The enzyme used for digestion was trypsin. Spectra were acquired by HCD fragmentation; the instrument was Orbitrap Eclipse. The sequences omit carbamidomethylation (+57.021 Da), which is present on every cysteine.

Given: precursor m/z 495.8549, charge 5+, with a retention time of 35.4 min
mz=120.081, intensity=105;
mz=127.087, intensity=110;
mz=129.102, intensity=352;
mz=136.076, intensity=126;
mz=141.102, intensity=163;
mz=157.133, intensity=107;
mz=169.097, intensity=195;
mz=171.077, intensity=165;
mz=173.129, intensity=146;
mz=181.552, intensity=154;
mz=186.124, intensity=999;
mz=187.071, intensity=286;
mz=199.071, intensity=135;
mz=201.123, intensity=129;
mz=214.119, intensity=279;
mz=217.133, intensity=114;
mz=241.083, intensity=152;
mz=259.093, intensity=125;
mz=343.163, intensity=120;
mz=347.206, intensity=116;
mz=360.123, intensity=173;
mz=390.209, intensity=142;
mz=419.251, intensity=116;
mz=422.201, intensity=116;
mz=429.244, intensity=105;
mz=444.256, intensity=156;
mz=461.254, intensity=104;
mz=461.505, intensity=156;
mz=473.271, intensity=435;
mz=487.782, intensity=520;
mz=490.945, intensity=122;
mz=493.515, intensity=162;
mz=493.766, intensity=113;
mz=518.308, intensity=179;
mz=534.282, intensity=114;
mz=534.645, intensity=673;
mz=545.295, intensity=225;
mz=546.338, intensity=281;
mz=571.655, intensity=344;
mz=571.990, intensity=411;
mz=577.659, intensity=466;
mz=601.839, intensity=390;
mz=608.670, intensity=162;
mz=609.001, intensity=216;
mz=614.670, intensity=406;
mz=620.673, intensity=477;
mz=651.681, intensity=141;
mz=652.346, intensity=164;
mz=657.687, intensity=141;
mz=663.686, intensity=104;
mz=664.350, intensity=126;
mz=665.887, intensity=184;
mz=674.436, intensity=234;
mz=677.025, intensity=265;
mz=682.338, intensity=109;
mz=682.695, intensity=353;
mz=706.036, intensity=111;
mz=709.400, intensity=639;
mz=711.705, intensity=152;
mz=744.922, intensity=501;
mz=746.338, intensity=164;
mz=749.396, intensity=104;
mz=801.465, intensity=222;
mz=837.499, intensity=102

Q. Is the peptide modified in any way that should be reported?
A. None.

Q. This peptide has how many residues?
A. Length: 22 residues.

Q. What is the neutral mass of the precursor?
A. 2474.238 Da, i.e. (m/z − 1.00728) × 5.

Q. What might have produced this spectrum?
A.
1. NVESGEEELASKLDHYKAKATR: 99%

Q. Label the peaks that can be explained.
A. 186.124 [a2] | 534.645 [y14(3+)] | 709.400 [y12(2+)] | 487.782 [y8(2+)] | 744.922 [y13(2+)] | 620.673 [y16(3+)] | 577.659 [y15(3+)] | 473.271 [y12(3+)] | 601.839 [y10(2+)] | 682.695 [y18(3+)] | 187.071 [internal-GE] | 546.338 [y5] | 214.119 [b2] | 674.436 [y6] | 545.295 [y9(2+)] | 801.465 [y14(2+)] | 665.887 [y11(2+)] | 444.256 [y11(3+)] | 711.705 [y19(3+)] | 241.083 [internal-EE-H2O] | 136.076 [immonium Y] | 259.093 [internal-EE] | 343.163 [b3] | 347.206 [y3] | 419.251 [y7(2+)] | 663.686 [y17(3+)] | 837.499 [y7]

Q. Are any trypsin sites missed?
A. 3 missed: after K12, K17 and K19.

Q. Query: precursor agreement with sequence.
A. The calculated m/z equals 495.8553; accordingly, the error equals -0.8 ppm.

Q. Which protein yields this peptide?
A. Serine/threonine-protein phosphatase PGAM5, mitochondrial (PGAM5, Q96HS1), residues 77 to 98.